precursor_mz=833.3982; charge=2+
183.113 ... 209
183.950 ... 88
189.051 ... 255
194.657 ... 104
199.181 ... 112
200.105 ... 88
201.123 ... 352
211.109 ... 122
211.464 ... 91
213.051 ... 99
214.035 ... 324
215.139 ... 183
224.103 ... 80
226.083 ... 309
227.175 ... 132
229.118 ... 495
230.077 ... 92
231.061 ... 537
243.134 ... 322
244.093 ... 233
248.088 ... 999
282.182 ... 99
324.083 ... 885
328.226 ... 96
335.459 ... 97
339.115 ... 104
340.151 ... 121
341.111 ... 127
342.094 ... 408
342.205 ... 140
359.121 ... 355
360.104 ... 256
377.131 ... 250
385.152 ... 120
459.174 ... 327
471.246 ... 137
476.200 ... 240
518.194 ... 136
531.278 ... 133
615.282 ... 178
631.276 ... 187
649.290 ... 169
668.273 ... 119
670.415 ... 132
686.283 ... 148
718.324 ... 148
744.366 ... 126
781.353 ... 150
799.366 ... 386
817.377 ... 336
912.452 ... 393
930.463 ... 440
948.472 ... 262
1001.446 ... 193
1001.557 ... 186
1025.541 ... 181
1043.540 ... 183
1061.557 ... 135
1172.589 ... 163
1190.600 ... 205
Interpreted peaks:
183.113 → b2-H2O
199.181 → int. LL-CO
201.123 → b2
211.109 → int. EV-H2O
215.139 → int. TL
226.083 → int. EN-H2O
227.175 → int. LL
229.118 → int. EV
230.077 → y2-H2O
231.061 → y2-NH3
243.134 → int. LE
244.093 → int. EN
248.088 → y2
282.182 → b3-H2O
328.226 → int. TLL
342.205 → int. LEV
359.121 → y3-H2O
360.104 → y3-NH3
377.131 → y3
459.174 → y4-NH3
471.246 → int. LEVE
476.200 → y4
615.282 → b6-H2O
718.324 → y6
817.377 → b8-H2O
930.463 → b9-H2O
948.472 → b9
1043.540 → b10-H2O
1061.557 → b10
1172.589 → b11-H2O
1190.600 → b11
Likeliest peptide: LSVDSMTTLLEVEND
ID confidence: 90%
Chemical formula: C69H116N16O29S | Precursor mass error: +0.2 ppm | Intensity explained: 59% | Bond coverage: 6 of 14 | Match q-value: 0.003 | Organism: Saccharomyces cerevisiae | Peptide ends: one end was not made by the enzyme | Residues the ladder does not order: L1-S2, V3-L9, N14-D15

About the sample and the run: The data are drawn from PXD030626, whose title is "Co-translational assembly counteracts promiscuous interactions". The sample is from Saccharomyces cerevisiae. Experimental condition: material: affinity pull-down eluate. Cleavage enzyme: trypsin. Instrument used: Orbitrap Fusion Lumos. Peaks come from MaxQuant's processed lists, in which most multiply charged fragments are given as 1+.